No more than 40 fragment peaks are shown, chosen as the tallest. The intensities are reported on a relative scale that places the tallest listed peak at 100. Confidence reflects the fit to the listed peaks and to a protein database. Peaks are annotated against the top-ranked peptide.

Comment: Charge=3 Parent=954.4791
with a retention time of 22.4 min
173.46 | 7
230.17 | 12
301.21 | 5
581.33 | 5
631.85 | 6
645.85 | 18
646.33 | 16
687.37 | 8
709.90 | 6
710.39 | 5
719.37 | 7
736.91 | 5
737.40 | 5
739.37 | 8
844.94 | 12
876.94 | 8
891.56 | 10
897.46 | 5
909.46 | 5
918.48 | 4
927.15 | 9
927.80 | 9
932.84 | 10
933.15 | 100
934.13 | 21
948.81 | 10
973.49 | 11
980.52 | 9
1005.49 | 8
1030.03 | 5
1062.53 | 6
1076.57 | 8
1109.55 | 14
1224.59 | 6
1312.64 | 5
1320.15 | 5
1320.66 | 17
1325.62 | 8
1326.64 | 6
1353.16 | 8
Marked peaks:
mz,ion
230.17,cleaved tag
301.21,b1+
581.33,b7++
645.85,b8++
646.33,b4+
719.37,b9++
739.37,y6+
876.94,b12++
933.15,p-CH4SO+++
948.81,p-NH3+++
980.52,y9+
1005.49,b15++
1109.55,y10+
1224.59,y11+
1325.62,y12+
Best hit: [TMT6plex]-ATEDK[TMT6plex]SAEM[Oxidation]VTDEGAIYVTSNR 0.99
Mods: a TMT 6/10/11-plex tag on the N-terminus, a TMT 6/10/11-plex tag on K5 and oxidation on M9; Elemental formula: C114[13C]8H199N29[15N]2O45S; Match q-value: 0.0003; Order not fixed by the main ion series: T2-D4, K5-A7, G14-A15, Y17-R22

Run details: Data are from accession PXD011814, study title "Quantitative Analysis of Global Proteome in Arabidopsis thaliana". The biological material was derived from Arabidopsis thaliana. Recorded for this sample: material: seedling. Proteins were digested with trypsin. Instrument = Q Exactive; fragmentation = HCD.